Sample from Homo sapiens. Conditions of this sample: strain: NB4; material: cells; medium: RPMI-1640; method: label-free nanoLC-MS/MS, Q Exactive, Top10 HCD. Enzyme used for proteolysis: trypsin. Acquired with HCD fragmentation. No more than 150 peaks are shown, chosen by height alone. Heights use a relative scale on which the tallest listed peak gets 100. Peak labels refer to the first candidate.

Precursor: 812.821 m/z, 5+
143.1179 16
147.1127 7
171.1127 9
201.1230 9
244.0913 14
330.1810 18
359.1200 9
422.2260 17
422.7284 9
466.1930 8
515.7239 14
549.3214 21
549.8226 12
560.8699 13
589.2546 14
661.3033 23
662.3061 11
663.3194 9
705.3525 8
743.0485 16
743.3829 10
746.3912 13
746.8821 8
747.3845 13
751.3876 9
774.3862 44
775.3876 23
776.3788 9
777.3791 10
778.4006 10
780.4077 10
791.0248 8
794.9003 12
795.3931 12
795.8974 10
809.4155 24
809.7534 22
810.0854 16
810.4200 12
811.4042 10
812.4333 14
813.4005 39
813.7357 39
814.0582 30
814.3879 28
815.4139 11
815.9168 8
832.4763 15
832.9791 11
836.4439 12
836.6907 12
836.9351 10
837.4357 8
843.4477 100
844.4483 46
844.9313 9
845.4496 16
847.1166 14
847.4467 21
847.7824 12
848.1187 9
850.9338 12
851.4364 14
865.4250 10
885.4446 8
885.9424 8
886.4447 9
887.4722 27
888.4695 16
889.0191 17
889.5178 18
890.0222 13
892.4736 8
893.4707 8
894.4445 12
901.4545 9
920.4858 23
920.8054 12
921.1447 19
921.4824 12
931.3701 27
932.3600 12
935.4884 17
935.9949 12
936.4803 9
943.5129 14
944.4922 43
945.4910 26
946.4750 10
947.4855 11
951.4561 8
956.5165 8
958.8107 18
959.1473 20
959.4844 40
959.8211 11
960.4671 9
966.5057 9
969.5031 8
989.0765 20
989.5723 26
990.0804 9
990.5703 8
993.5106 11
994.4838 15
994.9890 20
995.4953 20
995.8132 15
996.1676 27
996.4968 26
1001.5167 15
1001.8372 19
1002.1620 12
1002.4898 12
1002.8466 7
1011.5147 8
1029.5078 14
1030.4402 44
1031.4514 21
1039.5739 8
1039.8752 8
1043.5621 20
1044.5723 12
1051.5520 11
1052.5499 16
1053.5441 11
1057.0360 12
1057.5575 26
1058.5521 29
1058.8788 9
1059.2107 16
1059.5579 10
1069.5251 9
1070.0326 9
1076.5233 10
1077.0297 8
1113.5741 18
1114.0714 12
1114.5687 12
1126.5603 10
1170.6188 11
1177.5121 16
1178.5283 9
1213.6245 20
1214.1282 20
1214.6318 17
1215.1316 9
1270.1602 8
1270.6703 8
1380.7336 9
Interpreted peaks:
- 774.3862: b_6+
- 944.4922: b_8+
- 959.4844: y_26+++ M+2
- 1058.5521: b_9+ M+1
- 887.4722: b_7+
- 945.4910: b_8+ M+1
- 1057.5575: b_9+
- 809.4155: y_22+++
- 661.3033: b_5+
- 775.3876: b_6+ M+1
- 920.4858: y_25+++
- 809.7534: y_22+++ M+1
- 549.3214: y_10++
- 847.4467: y_23+++ M+1
- 1214.1282: y_22++ M+1
- 1213.6245: y_22++
- 959.1473: y_26+++ M+1
- 1113.5741: y_20++
- 958.8107: y_26+++
- 935.4884: y_17++
- 1214.6318: y_22++ M+2
- 810.0854: y_22+++ M+2
- 888.4695: b_7+ M+1
- 1001.5167: y_27+++
- 847.1166: y_23+++
- 746.3912: a_6+
- 847.7824: y_23+++ M+2
- 1057.0360: y_19++
- 935.9949: y_17++ M+1
- 549.8226: y_10++ M+1
- 1114.0714: y_20++ M+1
- 1114.5687: y_20++ M+2
- 810.4200: y_22+++ M+3
- 959.8211: y_26+++ M+3
- 662.3061: b_5+ M+1
- 1059.5579: b_9+ M+2
- 780.4077: y_21+++
- 848.1187: y_23+++ M+3
- 1215.1316: y_22++ M+3
- 901.4545: y_24+++
- 1039.5739: b_9-H2O+
- 1270.1602: y_23++
- 1270.6703: y_23++ M+1
- 147.1127: y_1+
Match: RNDFQLIGIQDGYLSLLQDSGEVREDLRLPEGDLGK as its M+1 isotope (fairly confident, 90%)
Modified residues: none
Formula: C176H284N50O60
Theoretical neutral mass: 4058.0709 Da
Share of listed intensity explained: 34%
Bonds covered: 16 of 35
Protein: Eukaryotic translation initiation factor 5A-1 (EIF5A, P63241)
Location: 86-121
Order not shown by the fragments: R1-Q5, Q18-D19, S20-D26, L27-G35